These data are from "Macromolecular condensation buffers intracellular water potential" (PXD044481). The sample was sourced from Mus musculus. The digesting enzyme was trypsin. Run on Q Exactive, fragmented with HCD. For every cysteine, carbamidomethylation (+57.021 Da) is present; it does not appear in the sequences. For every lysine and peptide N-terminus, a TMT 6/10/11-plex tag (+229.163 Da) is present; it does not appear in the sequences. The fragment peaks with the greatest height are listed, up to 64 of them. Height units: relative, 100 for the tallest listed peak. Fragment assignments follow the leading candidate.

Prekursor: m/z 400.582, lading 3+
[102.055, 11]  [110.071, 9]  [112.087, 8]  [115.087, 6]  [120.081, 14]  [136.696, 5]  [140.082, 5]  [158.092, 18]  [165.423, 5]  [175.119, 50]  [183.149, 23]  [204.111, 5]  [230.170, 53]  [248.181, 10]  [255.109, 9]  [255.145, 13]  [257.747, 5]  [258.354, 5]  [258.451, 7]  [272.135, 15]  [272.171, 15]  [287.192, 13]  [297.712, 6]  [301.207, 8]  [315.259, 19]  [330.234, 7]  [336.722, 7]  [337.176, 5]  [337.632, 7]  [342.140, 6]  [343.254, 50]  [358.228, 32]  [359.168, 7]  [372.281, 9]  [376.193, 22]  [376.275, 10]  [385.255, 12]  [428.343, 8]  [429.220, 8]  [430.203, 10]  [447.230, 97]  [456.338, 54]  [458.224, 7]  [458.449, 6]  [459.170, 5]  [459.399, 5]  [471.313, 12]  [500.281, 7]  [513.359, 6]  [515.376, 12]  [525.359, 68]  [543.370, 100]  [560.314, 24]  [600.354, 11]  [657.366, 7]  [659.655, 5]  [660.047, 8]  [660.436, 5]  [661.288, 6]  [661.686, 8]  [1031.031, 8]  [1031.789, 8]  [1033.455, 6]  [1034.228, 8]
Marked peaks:
543.370,b3
447.230,y4
525.359,b3-H2O
456.338,b2
230.170,whole tag
343.254,b1
175.119,y1
560.314,y5
376.193,y3
315.259,a1
158.092,y1-NH3
272.135,y2-NH3
515.376,a3
430.203,y4-NH3
112.087,immonium R-NH3
428.343,a2
429.220,y4-H2O
657.366,y6
359.168,y3-NH3
Call: LLSPIASNR
How sure: 99%
Modified residues: only the fixed ones | Bonds covered: 7 of 8 | Neutral mass: 1198.724 Da | Order taken from the database: S7-N8